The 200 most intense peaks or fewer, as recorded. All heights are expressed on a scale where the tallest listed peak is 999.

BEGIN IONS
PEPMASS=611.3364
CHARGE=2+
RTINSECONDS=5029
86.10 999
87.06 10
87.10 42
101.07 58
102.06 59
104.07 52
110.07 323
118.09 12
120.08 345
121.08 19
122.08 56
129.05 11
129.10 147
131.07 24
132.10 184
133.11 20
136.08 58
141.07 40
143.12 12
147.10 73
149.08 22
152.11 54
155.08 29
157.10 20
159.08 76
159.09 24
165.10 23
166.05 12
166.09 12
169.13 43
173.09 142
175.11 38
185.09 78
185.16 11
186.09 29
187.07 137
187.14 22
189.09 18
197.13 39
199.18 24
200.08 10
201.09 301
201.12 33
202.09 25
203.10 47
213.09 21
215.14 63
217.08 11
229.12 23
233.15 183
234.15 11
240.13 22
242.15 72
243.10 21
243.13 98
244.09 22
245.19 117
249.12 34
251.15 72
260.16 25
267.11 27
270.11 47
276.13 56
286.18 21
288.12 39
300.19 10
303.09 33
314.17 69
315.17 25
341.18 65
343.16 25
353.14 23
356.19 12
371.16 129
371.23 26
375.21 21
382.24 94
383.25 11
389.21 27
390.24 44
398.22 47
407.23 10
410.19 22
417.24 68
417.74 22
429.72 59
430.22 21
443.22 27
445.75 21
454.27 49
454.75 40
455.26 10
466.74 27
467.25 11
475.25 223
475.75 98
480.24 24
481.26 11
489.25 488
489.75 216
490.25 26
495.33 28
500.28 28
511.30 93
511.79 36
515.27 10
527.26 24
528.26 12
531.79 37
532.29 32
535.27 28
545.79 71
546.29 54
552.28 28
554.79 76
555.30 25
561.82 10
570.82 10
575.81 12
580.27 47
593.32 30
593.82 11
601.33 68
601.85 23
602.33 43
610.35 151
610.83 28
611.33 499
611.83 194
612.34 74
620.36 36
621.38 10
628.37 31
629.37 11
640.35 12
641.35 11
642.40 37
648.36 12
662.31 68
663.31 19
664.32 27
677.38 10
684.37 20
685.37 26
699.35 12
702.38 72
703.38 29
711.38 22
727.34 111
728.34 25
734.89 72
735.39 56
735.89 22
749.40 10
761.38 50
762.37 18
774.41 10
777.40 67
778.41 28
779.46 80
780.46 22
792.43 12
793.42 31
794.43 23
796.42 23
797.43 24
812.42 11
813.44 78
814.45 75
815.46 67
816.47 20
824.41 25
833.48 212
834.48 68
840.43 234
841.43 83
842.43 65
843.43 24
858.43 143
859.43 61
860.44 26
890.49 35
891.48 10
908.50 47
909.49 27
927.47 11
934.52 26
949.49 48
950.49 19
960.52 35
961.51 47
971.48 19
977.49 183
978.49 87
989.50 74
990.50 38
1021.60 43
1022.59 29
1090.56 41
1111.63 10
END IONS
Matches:
1. AEIEHFIHII, 70%
2. AEIEHFIHLI, 30%
What each peak is, taking the likeliest candidate:
86.10  imm L/I
87.10  imm L/I M+1
102.06  imm E
110.07  imm H
120.08  imm F
121.08  imm F M+1
132.10  y1
133.11  y1 M+1
173.09  a2
201.09  b2
202.09  b2 M+1
215.14  int(EI-CO)
243.13  int(EI)
245.19  y2
251.15  int(IH)
267.11  int(EH)
286.18  a3
314.17  b3
315.17  b3 M+1
382.24  y3
383.25  y3 M+1
398.22  int(HFI)
443.22  b4
445.75  y7-H2O++
454.75  y7++
480.24  b8-H2O++
489.25  b8++
489.75  b8++ M+1
490.25  b8++ M+2
495.33  y4
511.30  y8++
511.79  y8++ M+1
527.26  int(IEHF)
528.26  int(IEHF) M+1
545.79  b9++
546.29  b9++ M+1
552.28  a5
575.81  y9++
580.27  b5
611.33  precursor++
611.83  precursor++ M+1
612.34  precursor++ M+2
642.40  y5
699.35  a6
727.34  b6
728.34  b6 M+1
779.46  y6
780.46  y6 M+1
840.43  b7
841.43  b7 M+1
842.43  b7 M+2
843.43  b7 M+3
890.49  y7-H2O
908.50  y7
949.49  a8
950.49  a8 M+1
977.49  b8
978.49  b8 M+1
1090.56  b9

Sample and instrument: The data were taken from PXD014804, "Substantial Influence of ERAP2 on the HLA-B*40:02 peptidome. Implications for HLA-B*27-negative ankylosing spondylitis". The sample was obtained from Homo sapiens. Sample conditions: strain: HMy2.C1R transfected with HLA-B*40:02; material: B lymphoblastoid cells; extract: HLA class I-bound peptides (W6/32 immunoaffinity, acid elution). No protease was used to prepare these peptides. Acquisition: HCD on Q Exactive.